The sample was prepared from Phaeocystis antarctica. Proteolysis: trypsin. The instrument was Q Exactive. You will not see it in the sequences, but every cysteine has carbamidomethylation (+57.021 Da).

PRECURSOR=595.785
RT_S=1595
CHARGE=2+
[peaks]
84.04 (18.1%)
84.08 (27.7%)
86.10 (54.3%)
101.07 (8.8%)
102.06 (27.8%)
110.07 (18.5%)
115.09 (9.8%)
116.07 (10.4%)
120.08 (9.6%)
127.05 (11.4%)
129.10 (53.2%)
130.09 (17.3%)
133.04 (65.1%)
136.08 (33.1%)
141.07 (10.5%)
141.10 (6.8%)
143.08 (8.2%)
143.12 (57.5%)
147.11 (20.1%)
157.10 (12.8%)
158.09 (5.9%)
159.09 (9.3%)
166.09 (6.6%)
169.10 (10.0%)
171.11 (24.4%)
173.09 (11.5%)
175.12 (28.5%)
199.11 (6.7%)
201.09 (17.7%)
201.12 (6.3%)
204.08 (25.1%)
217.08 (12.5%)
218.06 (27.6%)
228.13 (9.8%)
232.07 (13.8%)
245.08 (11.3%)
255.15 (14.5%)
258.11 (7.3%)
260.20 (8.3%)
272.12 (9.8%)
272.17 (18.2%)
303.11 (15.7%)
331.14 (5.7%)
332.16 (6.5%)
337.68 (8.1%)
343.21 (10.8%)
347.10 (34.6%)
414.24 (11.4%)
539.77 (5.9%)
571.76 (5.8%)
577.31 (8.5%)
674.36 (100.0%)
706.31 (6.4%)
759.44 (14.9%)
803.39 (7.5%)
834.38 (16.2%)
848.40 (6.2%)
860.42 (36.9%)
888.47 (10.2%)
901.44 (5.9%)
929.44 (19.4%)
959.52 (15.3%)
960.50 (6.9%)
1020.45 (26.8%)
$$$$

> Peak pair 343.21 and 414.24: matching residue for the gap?
The gap equals 71.03 and corresponds to alanine (A), which has a residue mass of 71.04.

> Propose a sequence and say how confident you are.
- AVCGEPYAAPR (prob. 99%)

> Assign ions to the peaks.
175.12 -> y_1, 272.17 -> y_2, 343.21 -> y_3, 414.24 -> y_4, 577.31 -> y_5, 674.36 -> y_6, 337.68 -> y_6(2+), 860.42 -> y_8, 1020.45 -> y_9, 171.11 -> b_2, 331.14 -> b_3, 158.09 -> y_1-NH3, 255.15 -> y_2-NH3, 143.12 -> a_2, 332.16 -> int(PYA), 347.10 -> int(CGE), 84.04 -> immonium E-H2O, 102.06 -> immonium E, 133.04 -> immonium C(cam), 136.08 -> immonium Y

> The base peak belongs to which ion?
The peak at m/z 674.36 belongs to y_6, i.e. the last 6 residues (PYAAPR), charge 1+.

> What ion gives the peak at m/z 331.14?
The identity of the m/z 331.14 peak is b_3: the first 3 residues (AVC), charge 1+.

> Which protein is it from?
DUF7788 domain-containing protein (PANT1444_LOCUS3489, A0A7S0E7H7), residues 162 to 172.

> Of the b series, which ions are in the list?
b2 and b3.